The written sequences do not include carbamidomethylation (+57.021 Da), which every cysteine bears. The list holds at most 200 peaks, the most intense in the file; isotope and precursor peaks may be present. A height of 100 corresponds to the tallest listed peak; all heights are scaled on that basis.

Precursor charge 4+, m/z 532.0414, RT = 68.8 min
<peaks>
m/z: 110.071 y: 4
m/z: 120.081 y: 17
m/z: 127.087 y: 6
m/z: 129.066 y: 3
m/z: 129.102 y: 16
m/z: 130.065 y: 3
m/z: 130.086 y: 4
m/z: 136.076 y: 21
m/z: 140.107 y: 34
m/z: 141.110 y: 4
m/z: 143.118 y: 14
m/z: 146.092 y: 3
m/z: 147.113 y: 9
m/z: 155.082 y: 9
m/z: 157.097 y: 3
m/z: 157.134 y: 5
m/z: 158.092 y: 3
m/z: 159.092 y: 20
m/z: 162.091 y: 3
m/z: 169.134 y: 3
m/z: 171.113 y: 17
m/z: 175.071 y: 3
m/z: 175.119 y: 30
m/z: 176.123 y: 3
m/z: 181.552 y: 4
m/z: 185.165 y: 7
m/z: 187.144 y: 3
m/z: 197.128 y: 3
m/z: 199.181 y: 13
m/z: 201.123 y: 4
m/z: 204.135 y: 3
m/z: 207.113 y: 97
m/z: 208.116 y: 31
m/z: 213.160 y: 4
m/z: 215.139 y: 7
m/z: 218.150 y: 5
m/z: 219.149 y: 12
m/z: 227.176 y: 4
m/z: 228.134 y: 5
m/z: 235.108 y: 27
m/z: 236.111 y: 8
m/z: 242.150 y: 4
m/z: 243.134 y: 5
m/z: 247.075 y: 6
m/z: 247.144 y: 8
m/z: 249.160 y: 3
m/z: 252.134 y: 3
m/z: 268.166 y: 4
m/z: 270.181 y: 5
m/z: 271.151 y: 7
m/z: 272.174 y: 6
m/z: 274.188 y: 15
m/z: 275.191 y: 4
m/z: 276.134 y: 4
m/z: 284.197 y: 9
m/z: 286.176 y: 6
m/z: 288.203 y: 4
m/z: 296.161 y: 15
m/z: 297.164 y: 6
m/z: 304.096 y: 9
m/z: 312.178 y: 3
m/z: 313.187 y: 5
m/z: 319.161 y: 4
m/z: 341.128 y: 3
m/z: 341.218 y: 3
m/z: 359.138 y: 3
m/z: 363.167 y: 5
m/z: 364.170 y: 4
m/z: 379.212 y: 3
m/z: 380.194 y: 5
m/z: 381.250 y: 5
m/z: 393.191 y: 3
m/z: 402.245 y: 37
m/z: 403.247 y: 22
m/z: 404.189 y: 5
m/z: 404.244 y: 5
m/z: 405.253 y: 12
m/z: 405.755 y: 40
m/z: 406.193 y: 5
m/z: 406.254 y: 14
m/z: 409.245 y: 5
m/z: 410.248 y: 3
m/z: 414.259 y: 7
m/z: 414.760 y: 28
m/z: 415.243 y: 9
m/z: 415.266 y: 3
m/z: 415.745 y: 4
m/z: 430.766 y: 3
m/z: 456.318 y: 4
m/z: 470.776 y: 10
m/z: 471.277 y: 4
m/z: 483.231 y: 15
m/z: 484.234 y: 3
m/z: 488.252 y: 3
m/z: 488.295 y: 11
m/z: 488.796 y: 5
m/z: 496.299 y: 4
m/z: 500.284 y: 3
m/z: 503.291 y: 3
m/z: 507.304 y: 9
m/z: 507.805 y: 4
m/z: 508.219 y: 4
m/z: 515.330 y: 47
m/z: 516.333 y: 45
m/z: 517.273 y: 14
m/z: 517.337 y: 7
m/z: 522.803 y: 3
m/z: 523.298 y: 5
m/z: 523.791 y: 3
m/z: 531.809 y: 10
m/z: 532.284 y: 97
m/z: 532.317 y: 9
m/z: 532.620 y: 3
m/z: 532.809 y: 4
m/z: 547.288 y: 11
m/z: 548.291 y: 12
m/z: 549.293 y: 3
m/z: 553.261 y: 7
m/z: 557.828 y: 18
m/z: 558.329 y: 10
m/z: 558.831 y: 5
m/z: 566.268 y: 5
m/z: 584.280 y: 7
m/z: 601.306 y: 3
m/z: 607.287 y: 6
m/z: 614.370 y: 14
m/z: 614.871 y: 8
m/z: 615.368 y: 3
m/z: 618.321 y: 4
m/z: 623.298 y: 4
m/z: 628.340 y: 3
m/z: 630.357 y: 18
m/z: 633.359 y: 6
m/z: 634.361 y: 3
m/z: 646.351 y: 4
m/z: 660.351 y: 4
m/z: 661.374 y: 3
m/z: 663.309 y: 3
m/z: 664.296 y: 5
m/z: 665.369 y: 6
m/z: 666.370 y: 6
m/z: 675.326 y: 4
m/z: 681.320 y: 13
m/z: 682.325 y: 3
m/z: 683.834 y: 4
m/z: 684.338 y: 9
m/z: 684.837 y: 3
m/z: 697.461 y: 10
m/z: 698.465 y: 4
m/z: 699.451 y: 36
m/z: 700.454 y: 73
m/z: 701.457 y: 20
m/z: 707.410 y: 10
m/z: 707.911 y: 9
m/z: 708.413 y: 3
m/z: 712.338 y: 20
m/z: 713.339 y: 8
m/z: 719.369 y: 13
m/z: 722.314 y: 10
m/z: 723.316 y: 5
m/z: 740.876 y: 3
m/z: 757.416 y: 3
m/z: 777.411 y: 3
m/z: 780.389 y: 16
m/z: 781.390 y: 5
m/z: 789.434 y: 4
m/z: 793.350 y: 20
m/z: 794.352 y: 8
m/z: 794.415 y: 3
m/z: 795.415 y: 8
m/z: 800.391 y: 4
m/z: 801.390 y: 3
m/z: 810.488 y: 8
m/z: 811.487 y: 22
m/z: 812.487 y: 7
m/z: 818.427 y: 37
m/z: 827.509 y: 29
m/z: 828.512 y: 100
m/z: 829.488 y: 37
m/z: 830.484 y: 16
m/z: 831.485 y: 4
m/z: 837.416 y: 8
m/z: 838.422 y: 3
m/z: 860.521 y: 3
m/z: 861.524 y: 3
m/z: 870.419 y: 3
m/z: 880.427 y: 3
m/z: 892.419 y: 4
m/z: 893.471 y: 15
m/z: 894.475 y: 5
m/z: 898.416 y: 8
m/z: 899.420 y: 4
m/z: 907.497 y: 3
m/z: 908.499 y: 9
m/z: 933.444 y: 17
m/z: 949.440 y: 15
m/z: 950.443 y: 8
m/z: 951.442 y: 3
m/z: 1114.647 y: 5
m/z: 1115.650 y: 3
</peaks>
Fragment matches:
y1+ +R: 175.119
y2+ +H: 312.178
y3+ +K(prop): 496.299
y4+ +H: 633.359
y6++ +PV: 415.243
y7++ +K(prop): 507.304
y8+ +T: 1114.647
y8++: 557.828
y9++ +I: 614.370
y10++ +W: 707.410
b2+ +RN: 271.151
b4+ +PD: 483.231
b5+ +T: 584.280
b6+ +Q: 712.338
b7+ +W: 898.416
b14++: 907.497
y1-NH3+: 158.092
b5-H2O+: 566.268
a6+: 684.338
a7+: 870.419
Imm-H: 110.071
Imm-W: 159.092
y1+ isotope: 176.123
y6++ isotope: 415.745
b4+ isotope: 484.234
y7++ isotope: 507.805
y8++ isotope: 558.329
y8++ 2nd isotope: 558.831
y9++ isotope: 614.871
y9++ 2nd isotope: 615.368
y4+ isotope: 634.361
y10++ isotope: 707.911
y10++ 2nd isotope: 708.413
b6+ isotope: 713.339
b7+ isotope: 899.420
y8+ isotope: 1115.650
Candidate: RNPDTQWITK(prop)PVHK(prop)HR
Conf.: 75%
Runners-up: something unlisted (25%)

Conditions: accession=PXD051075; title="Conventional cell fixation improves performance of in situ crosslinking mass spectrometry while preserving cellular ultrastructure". The study's record names Escherichia coli and Homo sapiens. Sample conditions: strain: A549; material: cells; treatment: 4% formaldehyde fixation; dose: 1 mM labeling reagent; time: 30 min labeling; medium: Ham's F-12K with 10% FBS. Proteins were proteolysed with trypsin. The peptide ions were fragmented by HCD; the mass spectrometer was Orbitrap Eclipse.